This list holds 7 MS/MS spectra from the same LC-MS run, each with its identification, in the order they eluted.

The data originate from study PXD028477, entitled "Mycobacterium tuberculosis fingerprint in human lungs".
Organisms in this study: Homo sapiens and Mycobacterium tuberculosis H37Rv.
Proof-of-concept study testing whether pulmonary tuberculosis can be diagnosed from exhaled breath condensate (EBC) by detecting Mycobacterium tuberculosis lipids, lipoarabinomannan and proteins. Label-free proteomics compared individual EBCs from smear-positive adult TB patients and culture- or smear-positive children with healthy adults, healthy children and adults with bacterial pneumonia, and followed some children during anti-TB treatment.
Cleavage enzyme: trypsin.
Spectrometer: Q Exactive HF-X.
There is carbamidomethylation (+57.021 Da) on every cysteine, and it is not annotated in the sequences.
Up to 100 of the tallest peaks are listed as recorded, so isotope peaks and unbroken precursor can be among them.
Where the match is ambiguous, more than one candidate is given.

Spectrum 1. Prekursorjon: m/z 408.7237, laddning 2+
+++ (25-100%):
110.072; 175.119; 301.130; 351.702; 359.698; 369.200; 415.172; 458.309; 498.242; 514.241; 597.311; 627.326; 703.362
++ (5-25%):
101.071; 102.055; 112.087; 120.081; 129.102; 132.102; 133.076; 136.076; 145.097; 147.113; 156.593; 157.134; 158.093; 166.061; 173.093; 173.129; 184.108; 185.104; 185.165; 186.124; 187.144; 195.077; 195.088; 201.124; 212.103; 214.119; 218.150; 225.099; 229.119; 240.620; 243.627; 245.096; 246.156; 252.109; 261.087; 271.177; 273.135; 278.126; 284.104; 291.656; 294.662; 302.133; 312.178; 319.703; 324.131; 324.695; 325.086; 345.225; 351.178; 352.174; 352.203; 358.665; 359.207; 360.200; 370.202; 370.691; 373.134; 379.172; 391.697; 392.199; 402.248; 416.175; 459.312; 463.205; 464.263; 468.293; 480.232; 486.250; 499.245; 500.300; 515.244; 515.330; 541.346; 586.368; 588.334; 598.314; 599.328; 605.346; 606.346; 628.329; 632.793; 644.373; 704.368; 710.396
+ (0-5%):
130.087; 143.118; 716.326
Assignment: NPM[+15.9949]IVAR (99%)
Chemical formula: C34H61N11O10S
Residues the ladder does not order: none
Peak labels:
175.119: y1
246.156: y2
345.225: y3
458.309: y4
605.346: y5
351.702: y6++
212.103: b2
158.093: y1-NH3
541.346: y5-CH4SO
294.662: y5-NH3++
319.703: y6-CH4SO++
195.077: b2-NH3
184.108: a2
112.087: immonium R-NH3
352.203: y6++ isotope
459.312: y4 isotope
606.346: y5 isotope

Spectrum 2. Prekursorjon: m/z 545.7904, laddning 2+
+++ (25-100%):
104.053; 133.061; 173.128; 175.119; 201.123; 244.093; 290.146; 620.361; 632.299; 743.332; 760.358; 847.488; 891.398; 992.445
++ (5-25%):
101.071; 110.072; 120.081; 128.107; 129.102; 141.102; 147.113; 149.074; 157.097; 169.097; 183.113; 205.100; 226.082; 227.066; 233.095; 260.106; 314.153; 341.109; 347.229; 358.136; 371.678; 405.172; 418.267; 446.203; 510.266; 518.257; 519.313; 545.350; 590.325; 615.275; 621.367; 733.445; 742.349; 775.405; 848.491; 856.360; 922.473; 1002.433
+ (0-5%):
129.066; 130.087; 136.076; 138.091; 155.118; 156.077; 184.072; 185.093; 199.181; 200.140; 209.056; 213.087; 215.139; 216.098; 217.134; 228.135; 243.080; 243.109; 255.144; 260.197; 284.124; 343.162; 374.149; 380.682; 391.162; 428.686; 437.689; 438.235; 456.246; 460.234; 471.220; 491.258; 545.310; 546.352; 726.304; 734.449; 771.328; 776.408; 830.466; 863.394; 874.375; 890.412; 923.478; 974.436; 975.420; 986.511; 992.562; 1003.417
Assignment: DQNITTASIK (99%)
Chemical formula: C45H79N13O18
Residues the ladder does not order: D1-Q2
Peak labels:
147.113: y1
260.197: y2
347.229: y3
418.267: y4
519.313: y5
620.361: y6
733.445: y7
847.488: y8
244.093: b2
358.136: b3
471.220: b4
129.102: y1-H2O
130.087: y1-NH3
830.466: y8-NH3
226.082: b2-H2O
227.066: b2-NH3
341.109: b3-NH3
216.098: a2
101.071: immonium Q
621.367: y6 isotope
734.449: y7 isotope
848.491: y8 isotope

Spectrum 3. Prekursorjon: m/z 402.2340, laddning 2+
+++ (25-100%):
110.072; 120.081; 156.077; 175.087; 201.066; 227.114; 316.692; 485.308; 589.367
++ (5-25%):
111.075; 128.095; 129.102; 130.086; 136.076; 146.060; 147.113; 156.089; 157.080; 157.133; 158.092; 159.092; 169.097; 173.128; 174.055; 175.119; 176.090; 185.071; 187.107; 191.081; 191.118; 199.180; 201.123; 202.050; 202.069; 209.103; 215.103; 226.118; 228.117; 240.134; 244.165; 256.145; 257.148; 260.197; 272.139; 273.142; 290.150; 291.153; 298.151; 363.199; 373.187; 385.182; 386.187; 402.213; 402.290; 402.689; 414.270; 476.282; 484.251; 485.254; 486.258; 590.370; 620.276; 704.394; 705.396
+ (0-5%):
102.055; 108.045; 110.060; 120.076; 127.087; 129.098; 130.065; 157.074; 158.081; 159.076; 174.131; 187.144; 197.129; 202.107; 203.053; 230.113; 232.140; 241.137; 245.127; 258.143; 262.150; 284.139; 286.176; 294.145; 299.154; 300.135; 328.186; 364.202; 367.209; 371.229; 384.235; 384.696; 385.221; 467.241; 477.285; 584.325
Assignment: VDLITSR (99%)
Chemical formula: C34H62N10O12
Residues the ladder does not order: none
Peak labels:
175.119: y1
262.150: y2
363.199: y3
476.282: y4
589.367: y5
704.394: y6
215.103: b2
328.186: b3
158.092: y1-NH3
245.127: y2-NH3
187.107: a2
364.202: y3 isotope
477.285: y4 isotope
590.370: y5 isotope
705.396: y6 isotope

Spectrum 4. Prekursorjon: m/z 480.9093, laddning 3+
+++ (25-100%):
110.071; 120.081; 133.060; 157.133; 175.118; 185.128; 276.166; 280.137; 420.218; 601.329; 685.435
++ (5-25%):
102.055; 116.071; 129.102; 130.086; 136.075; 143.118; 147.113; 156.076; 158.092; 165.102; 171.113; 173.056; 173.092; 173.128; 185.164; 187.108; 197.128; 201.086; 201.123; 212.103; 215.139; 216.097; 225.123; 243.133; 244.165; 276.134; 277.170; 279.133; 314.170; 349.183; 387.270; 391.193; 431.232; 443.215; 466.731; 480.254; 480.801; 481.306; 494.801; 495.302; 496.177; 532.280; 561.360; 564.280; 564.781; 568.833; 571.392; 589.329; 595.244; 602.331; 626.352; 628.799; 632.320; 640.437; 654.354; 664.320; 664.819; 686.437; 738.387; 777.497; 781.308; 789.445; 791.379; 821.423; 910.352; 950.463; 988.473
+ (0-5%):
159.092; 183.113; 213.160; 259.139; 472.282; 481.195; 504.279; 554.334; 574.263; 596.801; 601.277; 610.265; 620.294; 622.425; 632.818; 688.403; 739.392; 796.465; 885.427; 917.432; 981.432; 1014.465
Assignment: IAELEM[+15.9949]HPLDTR (99%)
Chemical formula: C61H101N17O21S
Residues the ladder does not order: none
Peak labels:
175.118: y1
276.166: y2
391.193: y3
504.279: y4
601.329: y5
738.387: y6
885.427: y7
443.215: y7++
1014.465: y8
564.280: y9++
628.799: y10++
664.320: y11++
185.128: b2
314.170: b3
158.092: y1-NH3
259.139: y2-NH3
821.423: y7-CH4SO
950.463: y8-CH4SO
532.280: y9-CH4SO++
596.801: y10-CH4SO++
632.320: y11-CH4SO++
157.133: a2
102.055: immonium E
110.071: immonium H
277.170: y2 isotope
564.781: y9++ isotope
602.331: y5 isotope
632.818: y11-CH4SO++ isotope
664.819: y11++ isotope
739.392: y6 isotope
Probably co-isolated: DGHDAVADEIASSR, charge 3, m/z 481.56; its peaks: b2 173.056, y3 349.183, y4 420.218, b5 496.177, b6 595.244, b8 781.308, b9 910.352

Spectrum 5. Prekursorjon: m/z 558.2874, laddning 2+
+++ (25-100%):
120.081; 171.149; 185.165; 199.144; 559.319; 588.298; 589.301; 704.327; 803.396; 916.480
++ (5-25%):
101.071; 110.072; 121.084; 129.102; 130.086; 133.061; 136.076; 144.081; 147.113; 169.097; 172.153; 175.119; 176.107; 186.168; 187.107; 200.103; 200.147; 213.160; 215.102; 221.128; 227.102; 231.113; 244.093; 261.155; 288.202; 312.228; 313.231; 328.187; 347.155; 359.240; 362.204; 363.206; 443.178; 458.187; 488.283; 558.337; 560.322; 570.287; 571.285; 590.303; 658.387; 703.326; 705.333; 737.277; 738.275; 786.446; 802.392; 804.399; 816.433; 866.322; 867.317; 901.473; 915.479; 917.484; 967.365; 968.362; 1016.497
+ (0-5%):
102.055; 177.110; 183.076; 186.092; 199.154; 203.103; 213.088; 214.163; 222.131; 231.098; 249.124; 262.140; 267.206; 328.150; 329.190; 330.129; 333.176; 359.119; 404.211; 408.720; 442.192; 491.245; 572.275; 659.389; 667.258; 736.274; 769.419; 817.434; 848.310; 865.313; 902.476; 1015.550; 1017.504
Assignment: VDDQVAEAIR (90%)
Chemical formula: C46H78N14O18
Residues the ladder does not order: V5-A6
Peak labels:
175.119: y1
288.202: y2
359.240: y3
488.283: y4
658.387: y6
786.446: y7
901.473: y8
1016.497: y9
215.102: b2
330.129: b3
458.187: b4
769.419: y7-NH3
187.107: a2
101.071: immonium Q
102.055: immonium E
659.389: y6 isotope
902.476: y8 isotope
1017.504: y9 isotope
Probably co-isolated: VVIVDPETNK, charge 2, m/z 557.31; its peaks: y1 147.113, b2 199.144, y2 261.155, b3 312.228, y3 362.204, y4 491.245, y5 588.298, y6 703.326, y7 802.392, y8 915.479

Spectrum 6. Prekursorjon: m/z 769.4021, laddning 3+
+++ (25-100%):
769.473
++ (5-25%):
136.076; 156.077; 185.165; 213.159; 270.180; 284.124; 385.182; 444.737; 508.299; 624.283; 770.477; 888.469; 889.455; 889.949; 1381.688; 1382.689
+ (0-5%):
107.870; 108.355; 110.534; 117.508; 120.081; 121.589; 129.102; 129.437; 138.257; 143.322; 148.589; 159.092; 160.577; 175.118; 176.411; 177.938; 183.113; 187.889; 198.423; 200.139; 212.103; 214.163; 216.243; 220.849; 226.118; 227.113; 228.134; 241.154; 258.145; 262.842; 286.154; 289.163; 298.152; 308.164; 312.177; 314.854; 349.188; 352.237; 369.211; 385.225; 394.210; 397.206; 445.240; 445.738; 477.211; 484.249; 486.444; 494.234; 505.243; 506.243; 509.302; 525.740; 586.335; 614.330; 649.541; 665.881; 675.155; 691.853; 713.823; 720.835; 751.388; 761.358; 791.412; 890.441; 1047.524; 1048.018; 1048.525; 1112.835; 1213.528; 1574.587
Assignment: VLGATSPGELPNGPQPPADPVHR (90%)
Chemical formula: C101H160N30O32
Residues the ladder does not order: V1-L2, A4-S6, P7-L10, P11-Q15, P17-D19, P20-V21
Peak labels:
175.118: y1
312.177: y2
508.299: y4
791.412: y7
888.469: y8
444.737: y8++
1381.688: y13
889.455: y17++
1047.524: y21++
213.159: b2
270.180: b3
185.165: a2
212.103: internal PN
226.118: internal PQ
284.124: internal PGE
394.210: internal QPPA
397.206: internal PGEL
494.234: internal PNGPQ
214.163: b2 isotope
445.240: y8++ isotope
445.738: y8++ 2nd isotope
509.302: y4 isotope
889.949: y17++ isotope
1048.018: y21++ isotope
1048.525: y21++ 2nd isotope
1382.689: y13 isotope

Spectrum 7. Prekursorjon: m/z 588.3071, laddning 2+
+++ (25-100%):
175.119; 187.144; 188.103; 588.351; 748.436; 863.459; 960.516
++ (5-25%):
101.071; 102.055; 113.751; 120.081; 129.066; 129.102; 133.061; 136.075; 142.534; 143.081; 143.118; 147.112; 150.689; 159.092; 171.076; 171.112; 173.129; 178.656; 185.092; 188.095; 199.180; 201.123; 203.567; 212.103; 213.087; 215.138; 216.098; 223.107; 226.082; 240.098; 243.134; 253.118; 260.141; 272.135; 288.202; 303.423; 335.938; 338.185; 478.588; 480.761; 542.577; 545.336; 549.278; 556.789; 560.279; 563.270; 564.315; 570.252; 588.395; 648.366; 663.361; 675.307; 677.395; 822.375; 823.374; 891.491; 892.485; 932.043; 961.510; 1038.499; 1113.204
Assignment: NTPDALEFIR (99%)
Chemical formula: C52H82N14O17
Residues the ladder does not order: N1-T2, E7-F8
Peak labels:
175.119: y1
288.202: y2
564.315: y4
677.395: y5
748.436: y6
863.459: y7
960.516: y8
480.761: y8++
216.098: b2
188.103: a2
102.055: immonium E
120.081: immonium F